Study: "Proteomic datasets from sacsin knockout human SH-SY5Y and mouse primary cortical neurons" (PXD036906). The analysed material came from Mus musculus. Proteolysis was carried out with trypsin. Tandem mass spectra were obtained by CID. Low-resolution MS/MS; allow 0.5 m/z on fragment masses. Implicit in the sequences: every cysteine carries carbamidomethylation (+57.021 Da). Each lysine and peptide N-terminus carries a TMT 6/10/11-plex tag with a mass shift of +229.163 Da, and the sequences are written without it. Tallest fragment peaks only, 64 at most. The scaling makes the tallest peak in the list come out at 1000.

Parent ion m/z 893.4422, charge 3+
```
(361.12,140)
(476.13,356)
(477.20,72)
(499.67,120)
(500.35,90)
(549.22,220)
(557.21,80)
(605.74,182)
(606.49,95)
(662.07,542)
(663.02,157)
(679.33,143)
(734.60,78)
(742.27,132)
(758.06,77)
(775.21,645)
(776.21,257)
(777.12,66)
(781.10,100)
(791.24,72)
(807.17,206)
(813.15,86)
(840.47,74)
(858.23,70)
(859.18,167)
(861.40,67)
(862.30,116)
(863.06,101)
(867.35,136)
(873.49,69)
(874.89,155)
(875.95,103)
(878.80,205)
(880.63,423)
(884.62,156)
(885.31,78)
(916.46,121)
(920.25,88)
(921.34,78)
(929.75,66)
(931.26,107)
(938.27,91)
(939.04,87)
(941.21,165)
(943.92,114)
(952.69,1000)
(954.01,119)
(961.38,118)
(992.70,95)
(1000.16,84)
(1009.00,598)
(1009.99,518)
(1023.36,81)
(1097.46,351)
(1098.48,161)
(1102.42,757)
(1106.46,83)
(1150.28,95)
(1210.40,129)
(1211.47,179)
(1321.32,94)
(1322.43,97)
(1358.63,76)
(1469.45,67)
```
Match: DVLGQAQGVLFDCDGVLWN[+0.9840]GER (almost certain, 98%)
Modifications: deamidation on N19; Chemical formula: C114[13C]4H181N30[15N]O38S; Calculated monoisotopic mass: 2677.3009 Da; Error: +1.4 ppm; Explained intensity: 56%; Cleavages seen: 12 of 21; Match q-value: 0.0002; Source protein: Chronophin (Pdxp, P60487); Protein positions: 14-35; Neutral mass: 2677.305 Da
Fragment matches: 361.12 [y3], 476.13 [y4], 477.20 [y4 M+1], 557.21 [b3], 662.07 [y5], 663.02 [y5 M+1], 679.33 [b11^2+], 734.60 [y12^2+], 742.27 [b5], 775.21 [y6], 776.21 [y6 M+1], 791.24 [y13^2+], 813.15 [b6], 874.89 [b14^2+], 931.26 [y8], 941.21 [b7], 952.69 [b16^2+], 1000.16 [b17-H2O^2+], 1009.00 [b17^2+], 1097.46 [b9], 1098.48 [b9 M+1], 1102.42 [b18^2+], 1210.40 [b10], 1321.32 [y11], 1322.43 [y11 M+1]